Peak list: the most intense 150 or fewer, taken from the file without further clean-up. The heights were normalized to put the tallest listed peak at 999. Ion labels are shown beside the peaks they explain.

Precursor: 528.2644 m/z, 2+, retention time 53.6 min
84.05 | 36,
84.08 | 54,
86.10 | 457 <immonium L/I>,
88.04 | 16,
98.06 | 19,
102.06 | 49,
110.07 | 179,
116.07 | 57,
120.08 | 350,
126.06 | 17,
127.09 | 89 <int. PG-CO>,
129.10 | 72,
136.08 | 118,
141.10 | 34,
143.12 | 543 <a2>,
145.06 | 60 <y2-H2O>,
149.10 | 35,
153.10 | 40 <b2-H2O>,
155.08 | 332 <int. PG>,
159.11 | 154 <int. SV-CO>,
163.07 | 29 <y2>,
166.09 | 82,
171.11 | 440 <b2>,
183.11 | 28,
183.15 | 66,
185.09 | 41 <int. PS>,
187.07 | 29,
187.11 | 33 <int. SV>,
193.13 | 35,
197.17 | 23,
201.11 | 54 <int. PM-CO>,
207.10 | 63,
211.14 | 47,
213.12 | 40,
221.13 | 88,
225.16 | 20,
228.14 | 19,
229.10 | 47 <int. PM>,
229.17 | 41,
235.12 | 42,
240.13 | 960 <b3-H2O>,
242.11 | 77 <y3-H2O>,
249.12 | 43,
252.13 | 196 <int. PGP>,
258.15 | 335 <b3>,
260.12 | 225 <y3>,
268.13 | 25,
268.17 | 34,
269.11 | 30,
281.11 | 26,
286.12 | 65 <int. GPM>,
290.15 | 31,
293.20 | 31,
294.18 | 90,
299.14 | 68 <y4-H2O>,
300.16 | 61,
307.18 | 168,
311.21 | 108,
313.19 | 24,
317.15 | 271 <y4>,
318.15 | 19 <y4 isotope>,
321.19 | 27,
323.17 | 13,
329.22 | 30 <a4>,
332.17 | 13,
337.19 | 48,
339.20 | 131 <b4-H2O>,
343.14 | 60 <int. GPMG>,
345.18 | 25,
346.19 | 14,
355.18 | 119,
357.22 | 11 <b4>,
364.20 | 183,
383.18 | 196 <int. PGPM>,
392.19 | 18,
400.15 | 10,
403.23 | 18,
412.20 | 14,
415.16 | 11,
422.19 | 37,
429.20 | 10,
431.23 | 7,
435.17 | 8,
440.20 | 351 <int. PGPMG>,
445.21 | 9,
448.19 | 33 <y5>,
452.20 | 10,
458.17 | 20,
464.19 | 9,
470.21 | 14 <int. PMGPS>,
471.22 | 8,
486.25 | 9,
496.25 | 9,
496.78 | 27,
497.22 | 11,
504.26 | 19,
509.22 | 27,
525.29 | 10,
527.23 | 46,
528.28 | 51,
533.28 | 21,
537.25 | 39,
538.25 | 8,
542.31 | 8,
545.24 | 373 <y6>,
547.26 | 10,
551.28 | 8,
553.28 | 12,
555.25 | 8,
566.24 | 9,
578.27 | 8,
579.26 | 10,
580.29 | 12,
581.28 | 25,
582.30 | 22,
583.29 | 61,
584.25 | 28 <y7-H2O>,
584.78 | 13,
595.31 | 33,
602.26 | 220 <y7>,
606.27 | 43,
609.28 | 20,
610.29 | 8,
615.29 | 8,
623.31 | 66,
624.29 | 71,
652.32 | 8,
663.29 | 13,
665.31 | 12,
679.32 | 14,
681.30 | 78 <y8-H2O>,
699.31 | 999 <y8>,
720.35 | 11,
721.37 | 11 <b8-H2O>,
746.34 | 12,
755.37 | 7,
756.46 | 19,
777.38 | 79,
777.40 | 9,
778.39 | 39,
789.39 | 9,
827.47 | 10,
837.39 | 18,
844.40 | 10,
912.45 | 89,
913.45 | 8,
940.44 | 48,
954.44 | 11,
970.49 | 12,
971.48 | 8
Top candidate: GISVPGPMGPSG
Conf.: near certain
Modified residues: none
Mass error: +2.4 ppm
Share of listed intensity explained: 63%

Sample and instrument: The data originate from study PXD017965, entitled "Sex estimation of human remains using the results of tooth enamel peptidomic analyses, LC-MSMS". The sample analysed here came from Homo sapiens. The study tests whether LC-MS/MS peptidomics of tooth enamel can estimate the sex of human remains by detecting X- and Y-chromosome amelogenin peptides. Teeth from 23 individuals of different archaeological age, preservation state and tooth generation (deciduous and permanent) were acid-etched and analysed. Two teeth were etched three times in succession; the others were etched once. Conditions of this sample: material: tooth enamel (archaeological remains). Was there a digestion step? No, the peptides were measured without protease treatment. Mass spectrometer: Q Exactive.